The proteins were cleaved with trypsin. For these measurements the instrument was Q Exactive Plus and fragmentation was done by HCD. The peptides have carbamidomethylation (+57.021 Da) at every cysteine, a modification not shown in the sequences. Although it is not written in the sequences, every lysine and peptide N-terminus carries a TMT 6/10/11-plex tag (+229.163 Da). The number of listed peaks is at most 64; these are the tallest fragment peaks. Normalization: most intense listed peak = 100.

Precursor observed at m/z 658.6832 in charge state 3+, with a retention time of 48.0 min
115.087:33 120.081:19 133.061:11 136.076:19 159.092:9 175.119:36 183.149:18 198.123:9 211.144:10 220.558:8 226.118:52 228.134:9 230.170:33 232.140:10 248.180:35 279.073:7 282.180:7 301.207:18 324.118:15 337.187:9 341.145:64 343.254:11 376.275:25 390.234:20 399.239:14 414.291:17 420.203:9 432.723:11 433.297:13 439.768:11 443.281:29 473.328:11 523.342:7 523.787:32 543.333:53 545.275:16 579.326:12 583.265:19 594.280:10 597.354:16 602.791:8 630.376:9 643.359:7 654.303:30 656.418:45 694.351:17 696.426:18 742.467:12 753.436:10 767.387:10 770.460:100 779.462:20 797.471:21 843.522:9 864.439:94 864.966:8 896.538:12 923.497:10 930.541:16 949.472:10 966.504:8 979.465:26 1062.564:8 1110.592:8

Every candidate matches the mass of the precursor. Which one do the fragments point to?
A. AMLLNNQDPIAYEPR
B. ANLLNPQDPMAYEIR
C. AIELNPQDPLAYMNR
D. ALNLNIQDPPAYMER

Selected: C, AIELNPQDPLAYMNR. How many b and y ions match? 2 for A, 2 for B, 15 for C and 3 for D.

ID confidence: near certain
Assigned peaks: y1 = 175.119; y3 = 420.203; y4 = 583.265; y5 = 654.303; y6 = 767.387; y7 = 864.439; y7++ = 432.723; y8 = 979.465; y10++ = 602.791; b1 = 301.207; b2 = 414.291; b3 = 543.333; b4 = 656.418; b5 = 770.460; b8 = 1110.592; y10-NH3++ = 594.280; b5-NH3 = 753.436; a5 = 742.467; int(PL-CO) = 183.149; int(PQ-CO) = 198.123; int(PL) = 211.144; int(PQ) = 226.118; int(LN) = 228.134; int(PLA) = 282.180; int(PQD) = 341.145; Imm-Y = 136.076; tag ion = 230.170